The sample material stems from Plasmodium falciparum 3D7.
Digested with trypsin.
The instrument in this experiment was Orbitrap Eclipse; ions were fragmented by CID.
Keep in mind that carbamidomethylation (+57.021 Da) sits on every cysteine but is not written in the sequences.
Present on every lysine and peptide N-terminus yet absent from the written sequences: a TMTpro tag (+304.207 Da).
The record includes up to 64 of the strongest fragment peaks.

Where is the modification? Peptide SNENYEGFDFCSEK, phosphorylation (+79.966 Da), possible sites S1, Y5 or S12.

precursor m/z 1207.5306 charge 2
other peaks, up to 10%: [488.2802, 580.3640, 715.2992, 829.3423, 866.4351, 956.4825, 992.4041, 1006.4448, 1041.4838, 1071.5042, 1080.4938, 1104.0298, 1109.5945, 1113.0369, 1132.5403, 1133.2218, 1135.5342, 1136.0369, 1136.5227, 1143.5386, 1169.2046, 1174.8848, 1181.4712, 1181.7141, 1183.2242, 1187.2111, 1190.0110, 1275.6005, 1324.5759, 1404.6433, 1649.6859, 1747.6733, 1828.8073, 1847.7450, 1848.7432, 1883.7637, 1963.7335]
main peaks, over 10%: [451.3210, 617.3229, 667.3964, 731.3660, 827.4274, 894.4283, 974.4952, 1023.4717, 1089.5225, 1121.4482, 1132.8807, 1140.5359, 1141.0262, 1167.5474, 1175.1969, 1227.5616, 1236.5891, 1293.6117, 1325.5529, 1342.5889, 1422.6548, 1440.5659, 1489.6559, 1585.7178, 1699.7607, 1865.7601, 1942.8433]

The modification must be on S1, not on Y5, to fit y10 at 1585.7178, y11 at 1699.7607 and y13 at 1942.8433. Supporting ion data: y5 at 974.4952, y6 at 1089.5225 and y8 at 1293.6117. Fit: S1, not S12. The modified residue is S1: S(ph)NENYEGFDFCSEK.

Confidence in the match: 99%
Annotated peaks:
m/z 451.3210: y1
m/z 488.2802: b2-H3PO4
m/z 580.3640: y2
m/z 617.3229: b3-H3PO4
m/z 667.3964: y3
m/z 715.2992: b3
m/z 731.3660: b4-H3PO4
m/z 827.4274: y4
m/z 829.3423: b4
m/z 894.4283: b5-H3PO4
m/z 956.4825: y5-H2O
m/z 974.4952: y5
m/z 992.4041: b5
m/z 1023.4717: b6-H3PO4
m/z 1071.5042: y6-H2O
m/z 1080.4938: b7-H3PO4
m/z 1089.5225: y6
m/z 1121.4482: b6
m/z 1227.5616: b8-H3PO4
m/z 1236.5891: y7
m/z 1275.6005: y8-H2O
m/z 1293.6117: y8
m/z 1342.5889: b9-H3PO4
m/z 1404.6433: y9-H2O
m/z 1422.6548: y9
m/z 1440.5659: b9
m/z 1489.6559: b10-H3PO4
m/z 1585.7178: y10
m/z 1649.6859: b11-H3PO4
m/z 1699.7607: y11
m/z 1747.6733: b11
m/z 1828.8073: y12
m/z 1865.7601: b13-H3PO4
m/z 1942.8433: y13
m/z 1963.7335: b13